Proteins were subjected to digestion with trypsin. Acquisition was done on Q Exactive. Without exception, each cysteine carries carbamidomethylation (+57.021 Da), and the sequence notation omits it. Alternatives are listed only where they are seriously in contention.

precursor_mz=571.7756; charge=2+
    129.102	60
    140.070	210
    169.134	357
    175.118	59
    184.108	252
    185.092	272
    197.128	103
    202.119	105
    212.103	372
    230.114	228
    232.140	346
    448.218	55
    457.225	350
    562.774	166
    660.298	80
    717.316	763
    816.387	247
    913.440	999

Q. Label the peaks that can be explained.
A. 175.118 (y1+), 232.140 (y2+), 660.298 (y6+), 717.316 (y7+), 816.387 (y8+), 913.440 (y9+), 457.225 (y9++), 230.114 (b2+), 448.218 (y9-H2O++), 212.103 (b2-H2O+), 202.119 (a2+), 562.774 (parent-H2O++), 169.134 (internal PV-CO), 185.092 (internal SP), 197.128 (internal PV)

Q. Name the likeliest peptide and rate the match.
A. QTPVGSPEDGR, 99%